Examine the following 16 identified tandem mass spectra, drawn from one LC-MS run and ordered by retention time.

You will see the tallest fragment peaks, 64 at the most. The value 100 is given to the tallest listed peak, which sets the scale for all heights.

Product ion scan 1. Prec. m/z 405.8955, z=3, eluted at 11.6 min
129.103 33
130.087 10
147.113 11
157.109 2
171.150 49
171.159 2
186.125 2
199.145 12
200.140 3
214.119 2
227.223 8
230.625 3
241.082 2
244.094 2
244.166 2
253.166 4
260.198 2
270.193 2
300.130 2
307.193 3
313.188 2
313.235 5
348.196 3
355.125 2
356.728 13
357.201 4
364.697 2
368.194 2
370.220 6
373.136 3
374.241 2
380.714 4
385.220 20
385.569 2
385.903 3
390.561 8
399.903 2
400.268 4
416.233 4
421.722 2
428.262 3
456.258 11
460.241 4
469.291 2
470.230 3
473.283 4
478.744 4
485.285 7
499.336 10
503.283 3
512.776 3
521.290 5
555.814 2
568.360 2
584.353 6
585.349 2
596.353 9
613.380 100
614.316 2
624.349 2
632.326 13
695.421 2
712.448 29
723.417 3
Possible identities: {"LRDAKEENIK": "high, 99%"}
Annotated peaks: 129.103 (y1-H2O), 385.220 (b3), 632.326 (y5), 147.113 (y1), 456.258 (b4), 130.087 (y1-NH3), 584.353 (b5), 416.233 (y7++), 253.166 (b2-NH3), 478.744 (b8++), 357.201 (b6++), 380.714 (y6++), 470.230 (b8-NH3++), 348.196 (b6-H2O++), 503.283 (y4), 428.262 (a4), 373.136 (internal EEN), 355.125 (internal EEN-H2O), 421.722 (b7++), 374.241 (y3), 614.316 (y5-H2O), 260.198 (y2), 270.193 (b2), 368.194 (b3-NH3)

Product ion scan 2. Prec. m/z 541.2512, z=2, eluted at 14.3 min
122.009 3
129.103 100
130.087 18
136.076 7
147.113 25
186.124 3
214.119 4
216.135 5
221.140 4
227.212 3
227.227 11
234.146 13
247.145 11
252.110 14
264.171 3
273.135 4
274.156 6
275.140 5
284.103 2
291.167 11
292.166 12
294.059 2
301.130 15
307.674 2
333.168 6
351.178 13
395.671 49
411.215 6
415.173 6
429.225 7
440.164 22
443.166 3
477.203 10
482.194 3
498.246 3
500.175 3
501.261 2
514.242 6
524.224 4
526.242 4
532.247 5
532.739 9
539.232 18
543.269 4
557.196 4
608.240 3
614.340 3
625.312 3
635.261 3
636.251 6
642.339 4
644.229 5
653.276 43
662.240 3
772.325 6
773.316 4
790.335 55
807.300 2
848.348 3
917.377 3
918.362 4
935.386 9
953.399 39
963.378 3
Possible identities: {"KYHNVC[+45.9877]GSK": "fairly high, 90%"}
Annotated peaks: 129.103 (y1-H2O), 790.335 (y7), 395.671 (y7++), 653.276 (y6), 953.399 (y8), 147.113 (y1), 440.164 (y4), 539.232 (y5), 130.087 (y1-NH3), 301.130 (internal YH), 252.110 (internal HN), 351.178 (internal HNV), 234.146 (y2), 292.166 (b2), 291.167 (y3), 477.203 (y8++), 532.739 (p-NH3++), 935.386 (b8), 429.225 (b3), 136.076 (Y immonium), 636.251 (y6-NH3), 514.242 (internal YHNV), 772.325 (y7-H2O), 274.156 (b2-H2O), 415.173 (internal YHN), 411.215 (b3-H2O), 532.247 (p-H2O++), 275.140 (b2-NH3), 216.135 (y2-H2O), 214.119 (internal NV), 642.339 (b5), 273.135 (internal YH-CO), 543.269 (b4), 526.242 (b4-NH3), 918.362 (b8-NH3), 500.175 (internal HNVC[+45.9877]), 848.348 (b7), 917.377 (b8-H2O), 614.340 (a5), 635.261 (y6-H2O), 186.124 (internal NV-CO), 625.312 (b5-NH3), 264.171 (a2), 294.059 (internal C[+45.9877]GS)

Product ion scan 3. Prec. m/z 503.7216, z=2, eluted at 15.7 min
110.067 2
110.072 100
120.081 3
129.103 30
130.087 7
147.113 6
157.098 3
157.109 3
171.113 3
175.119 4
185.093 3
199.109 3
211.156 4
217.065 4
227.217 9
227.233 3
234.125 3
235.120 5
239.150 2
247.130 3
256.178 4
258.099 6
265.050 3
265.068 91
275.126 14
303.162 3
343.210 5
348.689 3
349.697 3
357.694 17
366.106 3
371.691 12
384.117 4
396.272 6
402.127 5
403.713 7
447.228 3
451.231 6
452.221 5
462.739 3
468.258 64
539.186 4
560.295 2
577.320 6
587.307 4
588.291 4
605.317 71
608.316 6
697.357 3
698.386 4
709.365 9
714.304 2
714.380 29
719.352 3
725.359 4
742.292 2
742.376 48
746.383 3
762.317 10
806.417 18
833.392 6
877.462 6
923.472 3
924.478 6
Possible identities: {"RVPDHHPC[+45.9877]": "fairly high, 90%"}
Annotated peaks: 110.072 (H immonium), 265.068 (y2), 605.317 (b5), 468.258 (b4), 742.376 (b6), 714.380 (a6), 275.126 (internal HH), 371.691 (b6++), 577.320 (a5), 451.231 (b4-NH3), 235.120 (internal HP), 402.127 (y3), 539.186 (y4), 587.307 (b5-H2O), 588.291 (b5-NH3), 384.117 (y3-H2O), 256.178 (b2), 303.162 (b5++), 247.130 (internal HH-CO), 239.150 (b2-NH3)

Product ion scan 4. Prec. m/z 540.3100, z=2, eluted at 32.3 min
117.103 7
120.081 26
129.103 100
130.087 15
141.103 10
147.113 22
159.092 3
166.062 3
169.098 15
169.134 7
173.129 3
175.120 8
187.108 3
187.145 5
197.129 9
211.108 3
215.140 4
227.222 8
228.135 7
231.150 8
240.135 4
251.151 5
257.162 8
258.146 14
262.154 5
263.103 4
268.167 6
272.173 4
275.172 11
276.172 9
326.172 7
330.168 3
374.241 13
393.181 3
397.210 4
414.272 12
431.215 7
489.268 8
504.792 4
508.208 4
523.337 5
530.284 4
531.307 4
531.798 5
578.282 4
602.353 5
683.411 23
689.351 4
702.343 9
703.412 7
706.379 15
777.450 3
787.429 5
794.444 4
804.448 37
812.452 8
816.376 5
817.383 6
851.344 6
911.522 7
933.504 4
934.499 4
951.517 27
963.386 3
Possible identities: {"KFTTLDVQK": "high, 99%"}
Annotated peaks: 129.103 (y1-H2O), 804.448 (y7), 951.517 (y8), 120.081 (F immonium), 147.113 (y1), 130.087 (y1-NH3), 706.379 (b6), 258.146 (y2-NH3), 374.241 (y3), 275.172 (y2), 276.172 (b2), 257.162 (y2-H2O), 489.268 (y4), 431.215 (internal TTLD), 531.798 (p-NH3++), 602.353 (y5), 934.499 (y8-NH3), 933.504 (b8), 531.307 (p-H2O++), 689.351 (b6-NH3), 330.168 (internal TLD)

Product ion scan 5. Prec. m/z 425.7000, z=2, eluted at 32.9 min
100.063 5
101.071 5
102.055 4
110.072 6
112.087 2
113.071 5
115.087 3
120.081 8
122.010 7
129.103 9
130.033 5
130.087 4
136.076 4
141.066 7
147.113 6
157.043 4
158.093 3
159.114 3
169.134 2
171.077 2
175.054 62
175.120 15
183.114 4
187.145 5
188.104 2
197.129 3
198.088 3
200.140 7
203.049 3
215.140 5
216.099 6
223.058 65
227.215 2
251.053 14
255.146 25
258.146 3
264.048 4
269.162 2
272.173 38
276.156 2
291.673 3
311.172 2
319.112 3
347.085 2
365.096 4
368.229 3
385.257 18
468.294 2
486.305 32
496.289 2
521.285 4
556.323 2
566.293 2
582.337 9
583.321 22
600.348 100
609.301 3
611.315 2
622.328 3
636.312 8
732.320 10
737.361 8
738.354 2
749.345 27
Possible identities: {"TC[+45.9877]NTLPR": "fairly high, 90%"}
Annotated peaks: 600.348 (y5), 223.058 (a2), 272.173 (y2), 486.305 (y4), 749.345 (y6), 255.146 (y2-NH3), 583.321 (y5-NH3), 385.257 (y3), 175.120 (y1), 251.053 (b2), 732.320 (y6-NH3), 582.337 (y5-H2O), 216.099 (internal NT), 215.140 (internal TL), 187.145 (internal TL-CO), 365.096 (b3), 264.048 (internal C[+45.9877]N), 197.129 (internal TL-H2O), 291.673 (y5-H2O++), 368.229 (y3-NH3), 198.088 (internal NT-H2O), 158.093 (y1-NH3), 347.085 (b3-H2O), 188.104 (internal NT-CO), 468.294 (y4-H2O), 112.087 (R-NH3 immonium)

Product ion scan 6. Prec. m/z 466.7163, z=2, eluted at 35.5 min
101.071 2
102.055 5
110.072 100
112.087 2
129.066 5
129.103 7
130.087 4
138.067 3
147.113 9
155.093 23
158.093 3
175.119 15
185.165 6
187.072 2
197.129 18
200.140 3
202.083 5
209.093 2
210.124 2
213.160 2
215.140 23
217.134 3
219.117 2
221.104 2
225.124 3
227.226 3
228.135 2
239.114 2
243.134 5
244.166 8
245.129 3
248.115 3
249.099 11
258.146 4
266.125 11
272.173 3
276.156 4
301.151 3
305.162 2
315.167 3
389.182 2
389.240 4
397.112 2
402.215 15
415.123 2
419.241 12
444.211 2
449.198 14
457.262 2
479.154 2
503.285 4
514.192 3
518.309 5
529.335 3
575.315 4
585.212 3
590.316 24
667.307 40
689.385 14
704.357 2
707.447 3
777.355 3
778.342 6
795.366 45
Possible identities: {"HQC[+45.9877]VPFR": "fairly high, 90%"}
Annotated peaks: 110.072 (H immonium), 795.366 (y6), 667.307 (y5), 197.129 (internal VP), 402.215 (y3-NH3), 175.119 (y1), 419.241 (y3), 266.125 (b2), 249.099 (b2-NH3), 778.342 (y6-NH3), 518.309 (y4), 514.192 (b4), 158.093 (y1-NH3), 245.129 (internal PF), 217.134 (internal PF-CO), 248.115 (b2-H2O), 101.071 (Q immonium), 305.162 (y2-NH3), 397.112 (b3-H2O), 112.087 (R-NH3 immonium), 415.123 (b3)

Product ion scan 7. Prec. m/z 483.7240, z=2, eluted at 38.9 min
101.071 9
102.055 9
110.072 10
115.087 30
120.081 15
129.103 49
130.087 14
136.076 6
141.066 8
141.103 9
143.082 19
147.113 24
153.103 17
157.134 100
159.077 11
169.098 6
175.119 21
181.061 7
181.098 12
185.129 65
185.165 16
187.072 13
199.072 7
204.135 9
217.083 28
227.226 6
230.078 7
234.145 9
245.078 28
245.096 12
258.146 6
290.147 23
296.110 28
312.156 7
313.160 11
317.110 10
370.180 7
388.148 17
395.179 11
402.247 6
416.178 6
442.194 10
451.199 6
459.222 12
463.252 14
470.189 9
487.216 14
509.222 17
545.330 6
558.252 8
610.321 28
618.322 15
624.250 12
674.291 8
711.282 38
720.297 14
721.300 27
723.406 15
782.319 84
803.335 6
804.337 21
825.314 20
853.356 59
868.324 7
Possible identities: {"LAASDNVC[+45.9877]K": "fairly high, 90%"}
Annotated peaks: 157.134 (a2), 782.319 (y7), 185.129 (b2), 853.356 (y8), 129.103 (y1-H2O), 711.282 (y6), 296.110 (y2), 147.113 (y1), 388.148 (internal ASDN), 509.222 (y4), 130.087 (y1-NH3), 624.250 (y5), 395.179 (y3), 317.110 (internal SDN), 416.178 (internal SDNV)

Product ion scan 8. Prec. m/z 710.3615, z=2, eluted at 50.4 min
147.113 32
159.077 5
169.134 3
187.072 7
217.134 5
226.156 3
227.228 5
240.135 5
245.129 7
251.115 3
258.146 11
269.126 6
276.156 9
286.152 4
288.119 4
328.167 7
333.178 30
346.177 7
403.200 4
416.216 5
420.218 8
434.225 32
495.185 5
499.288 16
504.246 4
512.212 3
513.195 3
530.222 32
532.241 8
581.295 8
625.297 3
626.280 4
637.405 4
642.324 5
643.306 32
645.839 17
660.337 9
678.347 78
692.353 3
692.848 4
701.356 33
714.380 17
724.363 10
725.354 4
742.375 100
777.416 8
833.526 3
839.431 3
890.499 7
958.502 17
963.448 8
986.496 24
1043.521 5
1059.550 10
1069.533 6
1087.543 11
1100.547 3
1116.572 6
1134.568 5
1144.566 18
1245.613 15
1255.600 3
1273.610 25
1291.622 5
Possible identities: {"EREDIVPFTGEK": "high, 99%"}
Annotated peaks: 742.375 (b6), 678.347 (y6), 701.356 (p-H2O++), 147.113 (y1), 643.306 (b5), 434.225 (y4), 530.222 (b4), 333.178 (y3), 1273.610 (b11), 986.496 (b8), 1144.566 (b10), 714.380 (a6), 645.839 (y11++), 958.502 (a8), 1245.613 (a11), 258.146 (y2-H2O), 1087.543 (b9), 1059.550 (a9), 724.363 (b6-H2O), 660.337 (y6-H2O), 276.156 (y2), 777.416 (y7), 581.295 (y5), 532.241 (internal PFTGE), 420.218 (b7++), 328.167 (internal PFT-H2O), 890.499 (y8), 346.177 (internal PFT), 245.129 (internal PF), 187.072 (internal GE), 1069.533 (b9-H2O), 269.126 (b2-NH3), 1116.572 (a10), 217.134 (internal PF-CO), 159.077 (internal TG), 1134.568 (y10), 416.216 (y4-H2O), 725.354 (b6-NH3), 286.152 (b2), 403.200 (internal PFTG), 626.280 (b5-NH3), 288.119 (internal TGE), 512.212 (b4-H2O), 513.195 (b4-NH3), 1255.600 (b11-H2O), 839.431 (b7), 625.297 (b5-H2O)

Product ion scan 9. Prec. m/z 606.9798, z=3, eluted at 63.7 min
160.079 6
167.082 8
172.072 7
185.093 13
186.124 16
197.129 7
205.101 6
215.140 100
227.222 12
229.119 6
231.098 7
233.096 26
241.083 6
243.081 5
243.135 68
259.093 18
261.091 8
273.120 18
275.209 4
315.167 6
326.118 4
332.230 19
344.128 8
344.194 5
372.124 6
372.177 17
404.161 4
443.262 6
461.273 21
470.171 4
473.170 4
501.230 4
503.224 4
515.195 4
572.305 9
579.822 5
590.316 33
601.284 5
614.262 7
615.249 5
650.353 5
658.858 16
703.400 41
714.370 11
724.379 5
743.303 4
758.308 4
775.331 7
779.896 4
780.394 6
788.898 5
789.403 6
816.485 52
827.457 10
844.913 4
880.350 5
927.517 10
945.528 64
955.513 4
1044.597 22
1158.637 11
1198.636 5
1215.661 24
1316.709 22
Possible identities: {"LEEMTGNVELLEEGKK": "high, 99%"}
Annotated peaks: 215.140 (a2), 243.135 (b2), 945.528 (y8), 816.485 (y7), 703.400 (y6), 590.316 (y5), 233.096 (internal MT), 1215.661 (y11), 1316.709 (y12), 1044.597 (y9), 461.273 (y4), 332.230 (y3), 259.093 (internal EE), 273.120 (internal TGN), 372.177 (b3), 186.124 (internal GK), 658.858 (y12++), 1158.637 (y10), 927.517 (y8-H2O), 572.305 (y5-H2O), 261.091 (internal EM), 775.331 (b7), 172.072 (internal GN), 231.098 (internal EE-CO), 205.101 (internal MT-CO), 315.167 (internal EGK), 241.083 (internal EE-H2O), 780.394 (y14-NH3++), 229.119 (internal VE), 789.403 (y14++ M+1), 443.262 (y4-H2O), 788.898 (y14++), 579.822 (y10++), 724.379 (y13++), 243.081 (internal EM-H2O), 1198.636 (y11-NH3), 779.896 (y14-H2O++), 844.913 (y15-NH3++), 275.209 (y2), 404.161 (internal MTGN), 758.308 (b7-NH3)
Another precursor seems to contribute: KLEDDILIM[+15.9949]DDQNNK, 3+, precursor 607.29. Ions: 601.284 (b5), 714.370 (b6), 827.457 (b7), 880.350 (y7)

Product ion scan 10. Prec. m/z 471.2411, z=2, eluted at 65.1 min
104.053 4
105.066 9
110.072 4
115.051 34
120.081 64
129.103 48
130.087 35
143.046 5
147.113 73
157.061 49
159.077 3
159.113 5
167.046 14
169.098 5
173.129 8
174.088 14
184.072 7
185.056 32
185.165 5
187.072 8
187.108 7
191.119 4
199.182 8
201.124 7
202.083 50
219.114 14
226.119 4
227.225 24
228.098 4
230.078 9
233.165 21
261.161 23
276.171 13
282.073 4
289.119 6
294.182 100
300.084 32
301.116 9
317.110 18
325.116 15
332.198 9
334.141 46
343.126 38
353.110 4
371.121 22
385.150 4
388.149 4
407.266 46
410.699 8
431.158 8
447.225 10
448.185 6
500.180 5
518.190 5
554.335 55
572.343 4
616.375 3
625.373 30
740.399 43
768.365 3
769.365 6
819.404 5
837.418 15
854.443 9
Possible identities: {"SNDAFLFK": "high, 99%"}
Annotated peaks: 294.182 (y2), 147.113 (y1), 120.081 (F immonium), 554.335 (y4), 202.083 (b2), 129.103 (y1-H2O), 334.141 (internal DAF), 407.266 (y3), 740.399 (y6), 130.087 (y1-NH3), 300.084 (b3-NH3), 185.056 (b2-NH3), 625.373 (y5), 261.161 (internal FL), 371.121 (b4-NH3), 233.165 (internal FL-CO), 317.110 (b3), 837.418 (y7-NH3), 219.114 (internal AF), 174.088 (a2), 276.171 (y2-H2O), 447.225 (internal DAFL), 301.116 (internal NDA), 230.078 (internal ND), 854.443 (y7), 332.198 (internal AFL), 187.072 (internal DA), 184.072 (b2-H2O), 448.185 (internal NDAF), 518.190 (b5-NH3), 388.149 (b4), 191.119 (internal AF-CO), 159.077 (internal DA-CO)

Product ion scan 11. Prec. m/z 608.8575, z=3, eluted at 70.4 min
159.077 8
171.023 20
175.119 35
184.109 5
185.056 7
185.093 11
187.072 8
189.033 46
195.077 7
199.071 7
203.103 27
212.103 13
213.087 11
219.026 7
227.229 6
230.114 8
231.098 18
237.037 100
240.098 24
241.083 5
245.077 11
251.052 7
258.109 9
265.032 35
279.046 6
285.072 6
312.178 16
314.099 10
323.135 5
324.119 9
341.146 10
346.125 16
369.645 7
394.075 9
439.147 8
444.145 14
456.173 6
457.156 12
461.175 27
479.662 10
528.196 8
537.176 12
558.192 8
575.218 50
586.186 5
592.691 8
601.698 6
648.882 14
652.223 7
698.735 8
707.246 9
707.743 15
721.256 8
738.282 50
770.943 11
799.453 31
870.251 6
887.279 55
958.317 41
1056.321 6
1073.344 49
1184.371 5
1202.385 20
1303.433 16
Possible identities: {"DC[+45.9877]EQTEDAC[+45.9877]YNC[+45.9877]HR": "fairly high, 90%"}
Annotated peaks: 237.037 (a2), 887.279 (y6), 738.282 (y5), 575.218 (y4), 1073.344 (y8), 958.317 (y7), 175.119 (y1), 265.032 (b2), 461.175 (y3), 203.103 (internal TE-CO), 240.098 (internal EQ-H2O), 1202.385 (y9), 231.098 (internal TE), 346.125 (internal TED), 1303.433 (y10), 312.178 (y2), 707.743 (y11-NH3++), 444.145 (y6++), 212.103 (internal QT-H2O), 537.176 (y8++), 213.087 (internal TE-H2O), 245.077 (internal ED), 479.662 (y7++), 258.109 (internal EQ), 394.075 (b3), 707.246 (y11-H2O++), 159.077 (internal DA-CO), 230.114 (internal QT), 592.691 (y9-H2O++), 187.072 (internal DA), 558.192 (y4-NH3), 721.256 (y5-NH3), 251.052 (internal C[+45.9877]E-CO), 652.223 (y10++), 369.645 (y5++), 870.251 (y6-NH3), 1056.321 (y8-NH3), 601.698 (y9++), 279.046 (internal C[+45.9877]E), 1184.371 (y9-H2O)

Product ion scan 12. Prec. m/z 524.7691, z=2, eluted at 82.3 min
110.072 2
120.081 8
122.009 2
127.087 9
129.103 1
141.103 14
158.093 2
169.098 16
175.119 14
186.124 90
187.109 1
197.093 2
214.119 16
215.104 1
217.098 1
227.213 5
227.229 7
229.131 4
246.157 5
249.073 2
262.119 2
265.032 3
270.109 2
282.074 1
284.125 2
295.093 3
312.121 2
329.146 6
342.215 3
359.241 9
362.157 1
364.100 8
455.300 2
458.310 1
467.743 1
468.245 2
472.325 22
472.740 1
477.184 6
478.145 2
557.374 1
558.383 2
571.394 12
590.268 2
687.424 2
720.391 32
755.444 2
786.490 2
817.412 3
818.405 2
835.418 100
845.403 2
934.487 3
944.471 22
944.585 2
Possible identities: {"NVDC[+45.9877]VLLAR": "fairly high, 90%"}
Annotated peaks: 835.418 (y7), 186.124 (a2), 720.391 (y6), 472.325 (y4), 214.119 (b2), 175.119 (y1), 571.394 (y5), 359.241 (y3), 364.100 (internal VDC[+45.9877]), 477.184 (internal DC[+45.9877]VL), 329.146 (b3), 246.157 (y2), 229.131 (y2-NH3), 934.487 (y8), 342.215 (y3-NH3), 265.032 (internal DC[+45.9877]), 817.412 (y7-H2O), 312.121 (b3-NH3), 197.093 (b2-NH3), 249.073 (internal C[+45.9877]V), 158.093 (y1-NH3), 455.300 (y4-NH3), 478.145 (b4), 215.104 (internal VD), 187.109 (internal VD-CO), 467.743 (y8++), 362.157 (internal C[+45.9877]VL)

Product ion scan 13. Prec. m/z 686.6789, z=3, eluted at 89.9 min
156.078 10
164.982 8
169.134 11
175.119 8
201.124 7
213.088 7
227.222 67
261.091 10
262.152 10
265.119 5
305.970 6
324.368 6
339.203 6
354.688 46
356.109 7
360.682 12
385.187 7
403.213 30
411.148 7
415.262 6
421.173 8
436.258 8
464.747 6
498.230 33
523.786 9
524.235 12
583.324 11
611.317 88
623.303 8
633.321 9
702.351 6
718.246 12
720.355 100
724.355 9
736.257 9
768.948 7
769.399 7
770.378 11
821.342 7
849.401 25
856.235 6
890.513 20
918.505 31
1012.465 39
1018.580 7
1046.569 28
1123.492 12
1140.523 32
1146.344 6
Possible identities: {"ERPDLPPIQYEPVLC[+45.9877]SR": "fairly high, 90%"}
Annotated peaks: 720.355 (y6), 611.317 (b5), 354.688 (b6++), 1012.465 (y8), 498.230 (b4), 1140.523 (y9), 918.505 (b8), 403.213 (b7++), 1046.569 (b9), 849.401 (y7), 890.513 (a8), 524.235 (y4), 360.682 (y6++), 1123.492 (y9-NH3), 583.324 (a5), 262.152 (y2), 523.786 (b9++), 724.355 (y12++), 175.119 (y1), 436.258 (internal PPIQ), 623.303 (y5), 421.173 (internal QYE), 411.148 (y3), 213.088 (internal PD), 339.203 (internal PIQ), 702.351 (y6-H2O)

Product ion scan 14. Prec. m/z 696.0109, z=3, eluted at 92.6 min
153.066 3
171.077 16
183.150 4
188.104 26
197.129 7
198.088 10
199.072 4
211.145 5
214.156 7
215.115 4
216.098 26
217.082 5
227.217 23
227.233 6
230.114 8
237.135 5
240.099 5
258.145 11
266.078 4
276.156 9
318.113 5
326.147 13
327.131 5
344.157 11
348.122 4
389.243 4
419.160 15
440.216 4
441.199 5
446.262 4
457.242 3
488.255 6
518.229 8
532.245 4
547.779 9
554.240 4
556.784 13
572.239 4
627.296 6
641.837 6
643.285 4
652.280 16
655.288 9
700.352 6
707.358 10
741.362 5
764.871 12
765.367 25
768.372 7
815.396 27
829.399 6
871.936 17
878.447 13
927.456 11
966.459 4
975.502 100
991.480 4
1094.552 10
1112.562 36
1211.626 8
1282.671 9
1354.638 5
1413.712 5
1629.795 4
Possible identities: {"NTQLTDMAVHPLLGC[+45.9877]GLEK": "fairly high, 90%"}
Annotated peaks: 975.502 (y9), 1112.562 (y10), 815.396 (y15++), 216.098 (b2), 188.104 (a2), 765.367 (y7), 871.936 (y16++), 652.280 (y6), 419.160 (internal TDMA), 878.447 (y8), 326.147 (b3-H2O), 556.784 (y10++), 764.871 (y14++), 927.456 (y17-NH3++), 344.157 (b3), 258.145 (y2-H2O), 707.358 (y13++), 198.088 (b2-H2O), 1094.552 (y10-H2O), 1282.671 (y12), 547.779 (y10-H2O++), 276.156 (y2), 1211.626 (y11), 230.114 (internal TQ), 488.255 (y9++), 641.837 (y12++), 327.131 (b3-NH3), 237.135 (internal VH), 217.082 (internal TD), 318.113 (internal DMA), 211.145 (internal PL), 1413.712 (y13), 199.072 (b2-NH3), 440.216 (b4-NH3), 183.150 (internal PL-CO), 348.122 (internal TDM), 446.262 (y4), 1629.795 (y15), 389.243 (y3), 457.242 (b4)

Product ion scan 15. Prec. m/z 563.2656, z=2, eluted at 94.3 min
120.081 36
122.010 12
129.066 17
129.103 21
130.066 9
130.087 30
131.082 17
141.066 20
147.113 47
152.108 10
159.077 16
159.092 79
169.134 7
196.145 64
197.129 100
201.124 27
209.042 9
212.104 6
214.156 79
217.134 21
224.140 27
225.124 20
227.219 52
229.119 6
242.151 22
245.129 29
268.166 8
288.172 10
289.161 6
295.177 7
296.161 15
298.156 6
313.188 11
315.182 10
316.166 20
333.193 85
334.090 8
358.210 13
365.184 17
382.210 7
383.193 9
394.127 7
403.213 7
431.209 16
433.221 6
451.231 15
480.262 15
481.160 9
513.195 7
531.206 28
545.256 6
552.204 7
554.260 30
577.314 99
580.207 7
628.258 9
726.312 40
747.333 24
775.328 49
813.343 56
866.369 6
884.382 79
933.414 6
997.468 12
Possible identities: {"QLASC[+45.9877]PFWK": "fairly high, 90%"}
Annotated peaks: 577.314 (y4), 333.193 (y2), 214.156 (a2), 159.092 (W immonium), 884.382 (y7), 813.343 (y6), 775.328 (b7-H2O), 147.113 (y1), 726.312 (y5), 120.081 (F immonium), 554.260 (p-H2O++), 130.087 (y1-NH3), 245.129 (internal PF), 531.206 (b5-H2O), 224.140 (b2-H2O), 242.151 (b2), 217.134 (internal PF-CO), 129.103 (y1-H2O), 225.124 (b2-NH3), 141.066 (internal AS-H2O), 316.166 (y2-NH3), 131.082 (internal AS-CO), 159.077 (internal AS), 431.209 (internal PFW), 296.161 (b3-NH3), 480.262 (y3), 997.468 (y8), 313.188 (b3), 315.182 (y2-H2O), 383.193 (b4-NH3), 628.258 (b6-H2O), 481.160 (internal SC[+45.9877]PF), 334.090 (internal SC[+45.9877]P), 295.177 (b3-H2O), 580.207 (internal C[+45.9877]PFW), 394.127 (internal C[+45.9877]PF), 382.210 (b4-H2O), 866.369 (y7-H2O), 289.161 (y4++)

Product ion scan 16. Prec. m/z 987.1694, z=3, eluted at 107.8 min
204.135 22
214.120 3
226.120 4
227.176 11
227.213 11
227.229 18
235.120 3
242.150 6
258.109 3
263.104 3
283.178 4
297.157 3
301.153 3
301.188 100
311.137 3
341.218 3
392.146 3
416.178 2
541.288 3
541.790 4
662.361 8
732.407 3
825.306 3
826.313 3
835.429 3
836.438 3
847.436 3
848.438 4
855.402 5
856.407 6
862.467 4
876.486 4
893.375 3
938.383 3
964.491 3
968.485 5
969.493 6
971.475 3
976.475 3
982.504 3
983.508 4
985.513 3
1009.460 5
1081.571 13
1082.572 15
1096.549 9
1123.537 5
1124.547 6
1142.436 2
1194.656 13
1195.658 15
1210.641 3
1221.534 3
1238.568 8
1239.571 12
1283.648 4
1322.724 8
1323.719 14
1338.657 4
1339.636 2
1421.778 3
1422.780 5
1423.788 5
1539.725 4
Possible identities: {"IIGESPHTFVLQVSNVDFEDFNGIPGK": "high, 99%"}
Annotated peaks: 301.188 (y3), 204.135 (y2), 1195.658 (b11 M+1), 1082.572 (b10 M+1), 1323.719 (b12 M+1), 1081.571 (b10), 1194.656 (b11), 227.176 (b2), 1322.724 (b12), 1238.568 (y11), 242.150 (internal LQ), 1124.547 (y10 M+1), 1123.537 (y10), 983.508 (b18-H2O++), 1338.657 (y24++), 541.790 (b10++ M+1), 283.178 (y3-H2O), 235.120 (internal PH), 541.288 (b10++), 976.475 (y9), 392.146 (internal DFE), 341.218 (internal VLQ), 301.153 (internal VSN), 214.120 (internal NV), 982.504 (b9), 836.438 (b8 M+1), 263.104 (internal DF), 847.436 (y8), 732.407 (y7), 835.429 (b8), 1421.778 (b13), 1221.534 (y11-NH3), 964.491 (b9-H2O), 416.178 (internal SNVD)

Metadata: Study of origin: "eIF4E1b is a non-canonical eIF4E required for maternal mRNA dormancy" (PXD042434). Organism(s): Danio rerio. The protease used was trypsin. Note that fragmentation was by HCD.